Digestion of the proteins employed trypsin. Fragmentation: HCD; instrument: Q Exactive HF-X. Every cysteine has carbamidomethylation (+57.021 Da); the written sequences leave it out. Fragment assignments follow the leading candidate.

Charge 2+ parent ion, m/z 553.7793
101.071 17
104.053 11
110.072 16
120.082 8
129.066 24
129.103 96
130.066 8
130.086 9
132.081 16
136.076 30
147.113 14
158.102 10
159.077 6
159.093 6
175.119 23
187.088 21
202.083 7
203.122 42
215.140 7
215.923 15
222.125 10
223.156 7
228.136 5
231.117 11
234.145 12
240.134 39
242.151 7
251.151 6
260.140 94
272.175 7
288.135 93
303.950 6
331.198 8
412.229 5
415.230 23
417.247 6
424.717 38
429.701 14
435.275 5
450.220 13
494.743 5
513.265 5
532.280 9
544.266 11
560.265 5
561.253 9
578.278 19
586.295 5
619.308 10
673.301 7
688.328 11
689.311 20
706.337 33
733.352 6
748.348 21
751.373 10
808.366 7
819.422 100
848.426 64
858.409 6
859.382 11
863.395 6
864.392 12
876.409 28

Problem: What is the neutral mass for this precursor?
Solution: 1105.544 Da, which is the difference m/z − 1.00728 multiplied by 2.

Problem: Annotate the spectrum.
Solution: 147.113 y_1 +K | 234.145 y_2 +S | 450.220 y_4 +SE | 578.278 y_5 +Q | 706.337 y_6 +Q | 819.422 y_7 +I | 288.135 b_2 +TW | 129.103 y_1-18 | 130.086 y_1-17 | 560.265 y_5-18 | 561.253 y_5-17 | 688.328 y_6-18 | 689.311 y_6-17 | 494.743 y_8-17^2 | 260.140 a_2 | 101.071 imm. Q | 159.093 imm. W

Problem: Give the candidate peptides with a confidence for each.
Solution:
1) TWIQQSESK | almost certain, 99%